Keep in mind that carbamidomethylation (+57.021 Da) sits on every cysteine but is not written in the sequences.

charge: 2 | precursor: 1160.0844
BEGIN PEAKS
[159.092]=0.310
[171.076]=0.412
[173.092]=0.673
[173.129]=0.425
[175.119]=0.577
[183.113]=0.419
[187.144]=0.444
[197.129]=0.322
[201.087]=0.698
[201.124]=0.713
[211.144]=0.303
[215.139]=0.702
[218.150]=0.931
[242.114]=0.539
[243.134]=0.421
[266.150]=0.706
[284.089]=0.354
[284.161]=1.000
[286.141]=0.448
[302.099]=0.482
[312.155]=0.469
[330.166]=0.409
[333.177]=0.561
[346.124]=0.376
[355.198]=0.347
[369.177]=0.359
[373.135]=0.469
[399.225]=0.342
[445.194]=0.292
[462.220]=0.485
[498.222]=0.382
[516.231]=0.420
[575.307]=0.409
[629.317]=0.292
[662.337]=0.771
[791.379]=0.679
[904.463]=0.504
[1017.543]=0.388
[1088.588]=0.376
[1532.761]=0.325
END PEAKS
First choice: LSTAEGDITEDVALIESLEDAK [0.99]
Modifications: none; Elemental formula: C98H163N23O41; Error: +7.1 ppm; Share of listed intensity explained: 78%; Bonds covered: 11 of 21; Observed mass: 2318.154 Da; Order not shown by the fragments: L1-S2, T3-I8, T9-V12, A21-K22
Marked peaks:
| m/z | ion |
|---|---|
| 173.092 | int(TA) |
| 173.129 | a2 |
| 183.113 | b2-H2O |
| 187.144 | int(IT-CO) |
| 197.129 | int(IT-H2O) |
| 201.087 | int(AE) |
| 201.124 | b2 |
| 215.139 | int(IT) |
| 218.150 | y2 |
| 243.134 | int(IE) |
| 284.089 | int(EGD-H2O) |
| 284.161 | b3-H2O |
| 286.141 | int(GDI) |
| 302.099 | int(EGD) |
| 312.155 | int(DIT-H2O) |
| 330.166 | int(DIT) |
| 333.177 | y3 |
| 346.124 | int(TED) |
| 355.198 | b4-H2O |
| 373.135 | int(AEGD) |
| 399.225 | int(DVAL) |
| 445.194 | y4-NH3 |
| 462.220 | y4 |
| 575.307 | y5 |
| 662.337 | y6 |
| 791.379 | y7 |
| 904.463 | y8 |
| 1017.543 | y9 |
| 1088.588 | y10 |
| 1532.761 | y14 |

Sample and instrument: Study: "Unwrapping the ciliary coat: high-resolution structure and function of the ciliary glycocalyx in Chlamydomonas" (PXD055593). Origin (species): Chlamydomonas reinhardtii. The study characterises the ciliary glycocalyx of Chlamydomonas reinhardtii, whose main component is the mucin-like glycoprotein FMG1B, using cryo-EM, cryo-ET and proteomics, and compares wild type with fmg1b and fmg1a-fmg1b mutants. The runs deposited here are in-source CID LC-MS/MS analyses of isolated cilia from the wild-type strain, used to identify N-glycosites of FMG1B. Conditions of this sample: strain: M32; genotype: wild type; material: isolated cilia. The sample was digested using trypsin. For these measurements the instrument was Q Exactive HF and fragmentation was done by HCD.